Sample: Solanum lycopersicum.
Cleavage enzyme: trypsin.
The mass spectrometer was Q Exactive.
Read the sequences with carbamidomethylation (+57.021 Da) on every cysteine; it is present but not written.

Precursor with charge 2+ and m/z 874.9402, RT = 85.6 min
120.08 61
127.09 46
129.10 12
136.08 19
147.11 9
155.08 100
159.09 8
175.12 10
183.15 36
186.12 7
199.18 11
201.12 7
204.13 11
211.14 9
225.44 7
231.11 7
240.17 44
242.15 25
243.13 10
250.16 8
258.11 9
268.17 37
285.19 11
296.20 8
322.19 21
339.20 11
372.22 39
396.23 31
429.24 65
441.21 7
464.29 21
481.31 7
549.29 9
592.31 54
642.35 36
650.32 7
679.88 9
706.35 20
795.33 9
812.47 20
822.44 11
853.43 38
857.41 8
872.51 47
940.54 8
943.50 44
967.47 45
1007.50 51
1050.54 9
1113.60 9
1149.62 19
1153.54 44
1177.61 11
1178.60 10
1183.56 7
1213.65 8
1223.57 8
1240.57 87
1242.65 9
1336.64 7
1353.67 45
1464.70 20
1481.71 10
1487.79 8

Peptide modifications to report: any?
None.

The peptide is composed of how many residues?
Its length is 16 residues.

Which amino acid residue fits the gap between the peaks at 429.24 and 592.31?
gap=163.07; residue=tyrosine (Y); residue mass=163.06

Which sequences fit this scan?
GPIQLSWNFNYGPAGK, 99%

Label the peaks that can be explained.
{"immonium F": 120.08, "a2": 127.09, "y1-18": 129.10, "immonium Y": 136.08, "y1": 147.11, "b2": 155.08, "immonium W": 159.09, "internal-PI-28": 183.15, "y2-18": 186.12, "internal-LS": 201.12, "y2": 204.13, "internal-PI": 211.14, "a3": 240.17, "internal-IQ": 242.15, "b3-18": 250.16, "b3": 268.17, "internal-PIQ": 339.20, "y4": 372.22, "b4": 396.23, "y5": 429.24, "y6": 592.31, "y7": 706.35, "y8": 853.43, "y9": 967.47, "y10": 1153.54, "y11": 1240.57, "y12-17": 1336.64, "y12": 1353.67, "y13-17": 1464.70, "y13": 1481.71}

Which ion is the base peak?
Assignment for m/z 155.08: b2, i.e. the first 2 residues (GP), charge 1+.

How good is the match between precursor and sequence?
Expected m/z 874.9414; deviation -1.3 ppm.

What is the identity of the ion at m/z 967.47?
For m/z 967.47, the assignment is y9: the last 9 residues (NFNYGPAGK), charge 1+.

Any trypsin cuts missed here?
No, none.